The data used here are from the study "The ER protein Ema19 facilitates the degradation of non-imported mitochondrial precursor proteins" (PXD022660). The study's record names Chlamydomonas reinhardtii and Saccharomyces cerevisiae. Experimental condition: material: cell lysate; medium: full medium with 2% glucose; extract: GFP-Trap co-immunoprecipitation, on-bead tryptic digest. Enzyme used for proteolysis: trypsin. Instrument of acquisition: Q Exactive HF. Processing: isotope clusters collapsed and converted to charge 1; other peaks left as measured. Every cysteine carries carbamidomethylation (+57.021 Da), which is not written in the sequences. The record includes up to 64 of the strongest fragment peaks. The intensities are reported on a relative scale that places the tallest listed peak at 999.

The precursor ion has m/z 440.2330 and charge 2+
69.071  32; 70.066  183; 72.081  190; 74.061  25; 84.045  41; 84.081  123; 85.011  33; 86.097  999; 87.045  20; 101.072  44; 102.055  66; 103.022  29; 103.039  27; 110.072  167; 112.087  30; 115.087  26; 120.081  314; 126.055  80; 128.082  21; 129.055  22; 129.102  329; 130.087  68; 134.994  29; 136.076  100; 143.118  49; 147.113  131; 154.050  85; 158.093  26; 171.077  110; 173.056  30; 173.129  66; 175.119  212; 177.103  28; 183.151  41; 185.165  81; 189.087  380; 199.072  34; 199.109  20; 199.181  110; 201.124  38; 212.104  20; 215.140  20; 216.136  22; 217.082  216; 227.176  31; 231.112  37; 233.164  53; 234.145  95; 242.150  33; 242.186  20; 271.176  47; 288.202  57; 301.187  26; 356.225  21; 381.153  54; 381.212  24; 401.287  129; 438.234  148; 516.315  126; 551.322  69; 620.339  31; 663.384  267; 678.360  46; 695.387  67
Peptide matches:
#1 SEFDIIR (confidence 99%)
Modified residues: none
Bond coverage: 5 of 6
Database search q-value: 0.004
From protein: eIF-2-alpha kinase activator GCN1 (GCN1, P33892)
Residues: 1364-1370
Termini: one end was not made by the enzyme
Stretches of unproven order: S1-E2
Explained peaks: 84.045 imm E-H2O, 86.097 imm L/I, 102.055 imm E, 112.087 imm R-NH3, 120.081 imm F, 158.093 y1-NH3, 175.119 y1, 189.087 a2, 199.072 b2-H2O, 199.181 internal II-CO, 217.082 b2, 227.176 internal II, 271.176 y2-NH3, 288.202 y2, 401.287 y3, 516.315 y4, 663.384 y5